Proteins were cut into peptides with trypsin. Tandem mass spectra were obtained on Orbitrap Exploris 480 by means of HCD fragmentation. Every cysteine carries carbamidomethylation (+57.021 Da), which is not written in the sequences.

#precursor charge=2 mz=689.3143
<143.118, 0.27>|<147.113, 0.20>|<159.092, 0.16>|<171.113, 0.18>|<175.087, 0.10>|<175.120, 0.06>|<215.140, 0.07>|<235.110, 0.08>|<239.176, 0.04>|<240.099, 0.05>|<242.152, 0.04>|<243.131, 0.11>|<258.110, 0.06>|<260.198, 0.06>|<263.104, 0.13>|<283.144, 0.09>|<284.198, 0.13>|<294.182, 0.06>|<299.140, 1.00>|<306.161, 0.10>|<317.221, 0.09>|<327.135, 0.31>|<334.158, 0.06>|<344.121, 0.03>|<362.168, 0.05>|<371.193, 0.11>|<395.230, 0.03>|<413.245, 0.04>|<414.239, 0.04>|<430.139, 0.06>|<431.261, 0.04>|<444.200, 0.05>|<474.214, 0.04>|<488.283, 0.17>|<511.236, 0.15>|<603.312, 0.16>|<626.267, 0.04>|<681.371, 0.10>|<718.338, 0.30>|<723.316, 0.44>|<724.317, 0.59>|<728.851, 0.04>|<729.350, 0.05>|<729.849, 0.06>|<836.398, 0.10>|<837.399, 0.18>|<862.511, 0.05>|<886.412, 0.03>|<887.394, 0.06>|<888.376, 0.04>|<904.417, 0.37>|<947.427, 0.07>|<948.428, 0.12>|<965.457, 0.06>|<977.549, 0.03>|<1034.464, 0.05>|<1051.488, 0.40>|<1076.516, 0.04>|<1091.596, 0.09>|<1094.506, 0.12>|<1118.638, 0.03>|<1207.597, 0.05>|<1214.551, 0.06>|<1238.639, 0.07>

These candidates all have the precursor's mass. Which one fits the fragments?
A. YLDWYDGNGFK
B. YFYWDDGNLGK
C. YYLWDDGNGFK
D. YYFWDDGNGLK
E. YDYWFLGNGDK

Answer: D
Compare the matched b and y ions: 3 for A, 8 for B, 5 for C, 11 for D and 4 for E.

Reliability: 0.90
Peaks accounted for: y1 (147.113); y2 (260.198); y3 (317.221); y4 (431.261); y5 (488.283); y6 (603.312); y7 (718.338); y8 (904.417); y9 (1051.488); y10 (1214.551); b2 (327.135); y4-NH3 (414.239); y8-H2O (886.412); y8-NH3 (887.394); y8-NH3++ (444.200); y9-NH3 (1034.464); a2 (299.140); internal GL-CO (143.118); internal GL (171.113); internal FW-CO (306.161); internal FW (334.158); internal DGNG (344.121); Imm-W (159.092)